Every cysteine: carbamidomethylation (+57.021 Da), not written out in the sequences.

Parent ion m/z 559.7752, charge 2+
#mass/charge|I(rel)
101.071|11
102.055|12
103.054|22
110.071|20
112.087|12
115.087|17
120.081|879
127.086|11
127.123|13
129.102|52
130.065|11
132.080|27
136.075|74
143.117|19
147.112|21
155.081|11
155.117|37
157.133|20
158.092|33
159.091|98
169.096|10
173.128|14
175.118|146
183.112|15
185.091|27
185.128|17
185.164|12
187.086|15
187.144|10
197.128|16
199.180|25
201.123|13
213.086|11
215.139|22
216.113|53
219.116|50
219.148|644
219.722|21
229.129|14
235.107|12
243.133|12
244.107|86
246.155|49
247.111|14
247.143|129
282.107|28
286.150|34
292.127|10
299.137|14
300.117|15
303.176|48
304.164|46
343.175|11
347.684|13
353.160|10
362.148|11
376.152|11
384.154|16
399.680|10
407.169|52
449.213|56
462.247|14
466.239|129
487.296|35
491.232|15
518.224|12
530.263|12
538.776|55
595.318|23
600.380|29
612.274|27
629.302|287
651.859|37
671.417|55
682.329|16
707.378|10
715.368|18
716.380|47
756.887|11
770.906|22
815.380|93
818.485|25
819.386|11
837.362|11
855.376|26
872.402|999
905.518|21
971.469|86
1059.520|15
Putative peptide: FVGWYYGAR
Est. probability: 99%
PTMs: none
Elemental formula: C56H71N13O12
Theoretical neutral mass: 1117.5345 Da
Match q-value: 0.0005
Peak labels: 175.118 y1, 246.155 y2, 303.176 y3, 466.239 y4, 629.302 y5, 815.380 y6, 872.402 y7, 971.469 y8, 247.143 b2, 304.164 b3, 158.092 y1-NH3, 229.129 y2-NH3, 449.213 y4-NH3, 612.274 y5-NH3, 399.680 y6-NH3 2+, 855.376 b7-H2O, 219.148 a2, 216.113 int(GW-CO), 244.107 int(GW), 292.127 int(YGA), 343.175 int(VGW), 384.154 int(YYG), 407.169 int(GWY), 112.087 imm(R-NH3), 120.081 imm(F), 136.075 imm(Y), 159.091 imm(W)

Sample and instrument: The sample: organism: Homo sapiens; material: ancient dental calculus; protein fraction: insoluble (GuHCl). The proteins had been digested by trypsin.